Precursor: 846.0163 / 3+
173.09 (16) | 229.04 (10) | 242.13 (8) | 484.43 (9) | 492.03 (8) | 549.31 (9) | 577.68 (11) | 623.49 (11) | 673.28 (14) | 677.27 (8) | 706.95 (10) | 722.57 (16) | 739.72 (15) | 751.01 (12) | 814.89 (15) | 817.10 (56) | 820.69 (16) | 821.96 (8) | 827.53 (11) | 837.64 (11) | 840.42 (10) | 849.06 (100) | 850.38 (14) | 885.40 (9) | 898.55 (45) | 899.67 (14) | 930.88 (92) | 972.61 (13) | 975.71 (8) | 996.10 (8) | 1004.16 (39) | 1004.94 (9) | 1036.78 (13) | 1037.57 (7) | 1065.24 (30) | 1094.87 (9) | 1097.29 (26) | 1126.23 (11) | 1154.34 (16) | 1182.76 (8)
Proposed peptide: DGGGGGEFYGYMTM[+15.9949]DRPLSHC[+57.0215]GR
ID confidence: 75%
Other possibilities: DGGGGGEFYGYM[+15.9949]TMDRPLSHC[+57.0215]GR [15%]
Protein match: Insulin receptor substrate 2 (IRS2, Q9Y4H2)
Marked peaks for the leading candidate: [(173.09, "b2"), (492.03, "y8²⁺"), (549.31, "y9²⁺"), (673.28, "y11²⁺"), (677.27, "b8"), (751.01, "y19³⁺"), (820.69, "y13²⁺"), (849.06, "y14²⁺"), (930.88, "y15²⁺"), (1004.16, "y16²⁺"), (1097.29, "y18²⁺"), (1154.34, "y20²⁺"), (1182.76, "y21²⁺")]

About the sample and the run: Species in the dataset: Homo sapiens and Human coronavirus OC43. Proteins were cut into peptides with trypsin. Instrument: Orbitrap Fusion Lumos, HCD. Fragments were measured at unit resolution, so match them within 0.5 m/z.